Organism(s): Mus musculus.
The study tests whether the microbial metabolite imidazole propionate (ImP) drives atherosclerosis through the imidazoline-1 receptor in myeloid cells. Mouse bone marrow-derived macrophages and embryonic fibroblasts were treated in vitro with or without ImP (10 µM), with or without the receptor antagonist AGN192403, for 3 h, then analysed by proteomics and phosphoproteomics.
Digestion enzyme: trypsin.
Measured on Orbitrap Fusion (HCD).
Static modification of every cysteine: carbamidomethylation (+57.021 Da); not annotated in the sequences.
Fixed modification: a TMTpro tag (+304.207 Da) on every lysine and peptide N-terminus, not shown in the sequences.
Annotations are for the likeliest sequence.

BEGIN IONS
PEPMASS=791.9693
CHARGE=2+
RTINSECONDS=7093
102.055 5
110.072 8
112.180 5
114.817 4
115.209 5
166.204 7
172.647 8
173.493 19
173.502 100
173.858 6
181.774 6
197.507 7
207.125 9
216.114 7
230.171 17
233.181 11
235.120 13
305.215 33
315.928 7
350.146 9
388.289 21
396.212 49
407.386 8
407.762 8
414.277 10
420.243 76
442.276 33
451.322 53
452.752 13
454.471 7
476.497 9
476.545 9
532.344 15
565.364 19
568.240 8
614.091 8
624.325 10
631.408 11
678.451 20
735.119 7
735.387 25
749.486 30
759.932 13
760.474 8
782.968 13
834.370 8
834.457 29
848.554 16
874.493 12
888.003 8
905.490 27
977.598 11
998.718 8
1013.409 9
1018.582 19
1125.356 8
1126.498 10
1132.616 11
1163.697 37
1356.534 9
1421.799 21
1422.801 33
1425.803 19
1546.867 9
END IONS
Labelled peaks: y1 at 451.322, y2 at 565.364, y3 at 678.451, y4 at 749.486, y5 at 848.554, y6 at 977.598, y8 at 1163.697, b1 at 420.243, b4 at 735.387, b5 at 834.457, b6 at 905.490, b7 at 1018.582, b8 at 1132.616, p-H2O^2+ at 782.968, Imm-E at 102.055, tag ion at 305.215
Best match: N[+0.9840]SVEVALNK
Assignment confidence: very high
Other possibilities: nothing close
Modified residues: deamidation on N1
Calculated mass: 1581.9223 Da
Precursor mass error: +1.1 ppm
Share of listed intensity explained: 39%
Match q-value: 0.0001
Organism: Mus musculus
Neutral mass: 1581.924 Da
Order not shown by the fragments: S2-V3